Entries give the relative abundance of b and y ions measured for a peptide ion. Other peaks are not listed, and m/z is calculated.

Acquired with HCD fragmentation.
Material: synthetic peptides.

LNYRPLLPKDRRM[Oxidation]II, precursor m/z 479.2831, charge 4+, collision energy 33
132.102 155 y(1)
228.134 100 b(2)
274.153 22 b(4) 2+
322.679 22 b(5) 2+
348.871 44 y(8) 3+
352.715 178 y(5) 2+
410.229 22 y(6) 2+
456.611 22 y(11) 3+
474.276 22 y(7) 2+
508.645 44 y(12) 3+
522.803 344 y(8) 2+
557.315 89 b(13) 3+
562.999 433 y(13) 3+
579.345 44 y(9) 2+
595.010 55 b(14) 3+
601.014 999 y(14) 3+
635.887 22 y(10) 2+
644.352 33 b(5)
684.413 133 y(11) 2+
757.436 111 b(6)
870.520 11 b(7)

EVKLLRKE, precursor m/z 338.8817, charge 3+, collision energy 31
148.060 414 y(1)
273.174 242 y(4) 2+
276.155 141 y(2)
329.716 656 y(5) 2+
370.245 262 b(6) 2+
393.763 555 y(6) 2+
432.257 373 y(3)
434.292 818 b(7) 2+
443.298 81 y(7) 2+
545.341 999 y(4)
658.425 858 y(5)
739.482 81 b(6)

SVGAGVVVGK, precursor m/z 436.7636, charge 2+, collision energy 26
187.108 270 b(2)
204.134 30 y(2)
244.129 60 b(3)
303.203 50 y(3)
315.166 20 b(4)
393.248 30 y(9) 2+
402.271 40 y(4)
558.361 110 y(6)
629.398 50 y(7)
686.420 999 y(8)

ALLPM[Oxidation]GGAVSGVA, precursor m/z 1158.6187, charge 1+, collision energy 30
185.128 50 b(2)
298.213 30 b(3)
542.301 40 b(5)
599.322 30 b(6)
617.325 30 y(8)
656.344 60 b(7)
727.381 230 b(8)
826.449 200 b(9)
861.413 999 y(10)
913.481 50 b(10)
970.503 40 b(11)
974.498 100 y(11)
1069.571 70 b(12)

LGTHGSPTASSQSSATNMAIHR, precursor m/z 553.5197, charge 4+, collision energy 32
156.593 20 y(2) 2+
171.113 110 b(2)
175.119 250 y(1)
213.135 20 y(3) 2+
248.653 20 y(4) 2+
277.140 20 b(6) 2+
312.178 390 y(2)
314.173 20 y(5) 2+
325.666 40 b(7) 2+
371.195 50 y(6) 2+
376.190 80 b(8) 2+
409.219 60 b(4)
411.709 80 b(9) 2+
421.719 140 y(7) 2+
425.262 370 y(3)
455.225 80 b(10) 2+
457.237 110 y(8) 2+
466.241 40 b(5)
496.299 500 y(4)
498.741 20 b(11) 2+
500.753 170 y(9) 2+
544.269 509 y(10) 2+
553.273 999 b(6)
562.770 20 b(12) 2+
606.286 20 b(13) 2+
608.299 120 y(11) 2+
627.340 270 y(5)
650.326 20 b(7)
651.815 180 y(12) 2+
695.331 210 y(13) 2+
730.849 90 y(14) 2+
741.382 300 y(6)
751.373 150 b(8)
781.373 10 y(15) 2+
822.410 250 b(9)
842.430 290 y(7)
873.415 20 y(17) 2+
909.442 80 b(10)
913.467 160 y(8)
996.474 30 b(11)
1000.499 140 y(9)
1087.531 160 y(10)
1215.590 10 y(11)

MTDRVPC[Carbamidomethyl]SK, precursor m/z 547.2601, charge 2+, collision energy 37
147.113 999 y(1)
233.095 200 b(2)
234.145 618 y(2)
373.703 218 y(6) 2+
394.175 218 y(3)
481.740 182 y(8) 2+
491.228 818 y(4)
504.223 963 b(4)
603.292 690 b(5)
860.375 563 b(7)
861.425 454 y(7)
962.472 636 y(8)

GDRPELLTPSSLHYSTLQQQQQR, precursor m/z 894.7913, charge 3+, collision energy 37
175.119 220 y(1)
303.178 80 y(2)
329.157 220 b(3)
431.236 90 y(3)
441.738 110 b(8) 2+
490.264 20 b(9) 2+
533.780 20 b(10) 2+
555.252 120 b(5)
559.295 170 y(4)
577.296 20 b(11) 2+
668.336 130 b(6)
687.353 220 y(5)
702.367 210 b(13) 2+
708.853 90 y(11) 2+
781.420 210 b(7)
783.899 100 b(14) 2+
815.412 320 y(6)
827.415 80 b(15) 2+
877.939 20 b(16) 2+
882.468 509 b(8)
900.953 20 y(15) 2+
928.496 260 y(7)
951.477 20 y(16) 2+
1029.544 290 y(8)
1116.576 999 y(9)
1126.569 80 b(20) 2+
1153.585 300 b(11)
1266.669 599 b(12)
1279.639 889 y(10)
1403.728 40 b(13)
1416.698 180 y(11)
1529.782 20 y(12)
1800.899 30 y(15)

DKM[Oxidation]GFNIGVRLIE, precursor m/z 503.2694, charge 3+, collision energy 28
148.060 220 y(1)
244.129 40 b(2)
261.145 30 y(2)
355.152 60 b(6) 2+
391.165 10 b(3)
400.255 20 y(7) 2+
411.694 50 b(7) 2+
448.186 10 b(4)
530.330 100 y(4)
567.790 50 b(10) 2+
595.254 60 b(5)
624.332 150 b(11) 2+
629.398 170 y(5)
680.874 70 b(12) 2+
686.420 999 y(6)
709.297 330 b(6)
799.504 80 y(7)
822.381 10 b(7)
913.547 20 y(8)

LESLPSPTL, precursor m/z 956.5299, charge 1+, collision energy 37
233.150 320 y(2)
243.134 480 b(2)
330.166 280 b(3)
330.202 999 y(3)
417.234 190 y(4)
514.287 140 y(5)
627.371 10 y(6)

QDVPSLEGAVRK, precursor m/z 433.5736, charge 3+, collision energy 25
147.113 20 y(1)
244.093 30 b(2)
265.674 50 y(5) 2+
330.195 40 y(6) 2+
343.161 40 b(3)
386.737 30 y(7) 2+
430.253 90 y(8) 2+
473.319 20 y(4)
478.780 999 y(9) 2+
527.246 30 b(5)
528.314 100 y(10) 2+
530.341 190 y(5)
585.828 50 y(11) 2+
640.330 20 b(6)
659.383 120 y(6)
772.468 20 y(7)
859.500 20 y(8)

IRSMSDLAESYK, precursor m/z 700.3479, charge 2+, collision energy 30
147.113 899 y(1)
270.192 130 b(2)
310.176 609 y(2)
397.208 819 y(3)
402.208 100 b(7) 2+
437.726 160 b(8) 2+
488.265 30 b(4)
502.247 110 b(9) 2+
526.251 220 y(4)
545.763 40 b(10) 2+
575.297 40 b(5)
597.288 160 y(5)
643.806 80 y(11) 2+
690.324 969 b(6)
710.372 430 y(6)
803.408 430 b(7)
874.445 569 b(8)
912.431 40 y(8)
1003.488 999 b(9)
1043.471 30 y(9)
1090.520 799 b(10)
1130.503 210 y(10)
1253.583 579 b(11)